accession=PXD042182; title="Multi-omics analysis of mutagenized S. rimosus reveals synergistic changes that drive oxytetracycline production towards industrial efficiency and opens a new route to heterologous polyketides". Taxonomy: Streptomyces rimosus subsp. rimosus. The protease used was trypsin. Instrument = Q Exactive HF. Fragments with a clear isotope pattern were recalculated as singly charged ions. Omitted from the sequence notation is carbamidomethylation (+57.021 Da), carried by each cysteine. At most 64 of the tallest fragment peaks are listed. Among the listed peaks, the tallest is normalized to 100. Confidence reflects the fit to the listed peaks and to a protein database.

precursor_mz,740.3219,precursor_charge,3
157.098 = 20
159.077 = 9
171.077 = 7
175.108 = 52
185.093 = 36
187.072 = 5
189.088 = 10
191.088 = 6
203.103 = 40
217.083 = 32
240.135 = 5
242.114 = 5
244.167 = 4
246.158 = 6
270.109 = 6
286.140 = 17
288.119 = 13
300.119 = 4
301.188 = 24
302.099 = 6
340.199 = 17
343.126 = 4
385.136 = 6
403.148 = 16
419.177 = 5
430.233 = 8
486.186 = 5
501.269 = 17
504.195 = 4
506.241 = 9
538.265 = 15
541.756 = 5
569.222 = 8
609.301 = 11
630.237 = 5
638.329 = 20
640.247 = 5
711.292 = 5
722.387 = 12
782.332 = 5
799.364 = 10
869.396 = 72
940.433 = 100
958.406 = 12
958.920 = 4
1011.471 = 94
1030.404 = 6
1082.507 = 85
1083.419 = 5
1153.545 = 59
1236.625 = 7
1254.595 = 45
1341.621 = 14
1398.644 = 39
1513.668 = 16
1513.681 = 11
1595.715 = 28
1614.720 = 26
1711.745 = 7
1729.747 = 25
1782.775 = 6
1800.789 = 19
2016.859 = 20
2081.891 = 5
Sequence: TTTDADTDGSTAAAAACHAEGPK
Estimated probability: 99%
Chemical formula: C87H139N27O39S; Matched intensity: 81%; Cleavages seen: 19 of 22; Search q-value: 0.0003; Protein: Copper-sensing transcriptional repressor CsoR (csoR, A0ABY3Z2Q6); Residues: 2-24; Protein's organism: Streptomyces rimosus; Observed mass: 2217.944 Da
What each peak is:
157.098 = 20 [unassigned]
159.077 = 9 [internal DA-CO]
171.077 = 7 [internal ST-H2O]
175.108 = 52 [a2]
185.093 = 36 [b2-H2O]
187.072 = 5 [internal DA]
189.088 = 10 [internal ST]
191.088 = 6 [unassigned]
203.103 = 40 [b2]
217.083 = 32 [internal TD]
240.135 = 5 [unassigned]
242.114 = 5 [unassigned]
244.167 = 4 [y2]
246.158 = 6 [unassigned]
270.109 = 6 [internal TDA-H2O]
286.140 = 17 [b3-H2O]
288.119 = 13 [internal TDA]
300.119 = 4 [unassigned]
301.188 = 24 [y3]
302.099 = 6 [internal DAD]
340.199 = 17 [unassigned]
343.126 = 4 [unassigned]
385.136 = 6 [unassigned]
403.148 = 16 [internal TDAD]
419.177 = 5 [b4]
430.233 = 8 [y4]
486.186 = 5 [unassigned]
501.269 = 17 [y5]
504.195 = 4 [unassigned]
506.241 = 9 [y10++]
538.265 = 15 [unassigned]
541.756 = 5 [y11++]
569.222 = 8 [unassigned]
609.301 = 11 [unassigned]
630.237 = 5 [unassigned]
638.329 = 20 [y6]
640.247 = 5 [unassigned]
711.292 = 5 [unassigned]
722.387 = 12 [unassigned]
782.332 = 5 [unassigned]
799.364 = 10 [unassigned]
869.396 = 72 [y8]
940.433 = 100 [y9]
958.406 = 12 [y20++]
958.920 = 4 [unassigned]
1011.471 = 94 [y10]
1030.404 = 6 [unassigned]
1082.507 = 85 [y11]
1083.419 = 5 [unassigned]
1153.545 = 59 [y12]
1236.625 = 7 [unassigned]
1254.595 = 45 [y13]
1341.621 = 14 [y14]
1398.644 = 39 [y15]
1513.668 = 16 [y16]
1513.681 = 11 [unassigned]
1595.715 = 28 [unassigned]
1614.720 = 26 [y17]
1711.745 = 7 [y18-H2O]
1729.747 = 25 [y18]
1782.775 = 6 [y19-H2O]
1800.789 = 19 [y19]
2016.859 = 20 [y21]
2081.891 = 5 [unassigned]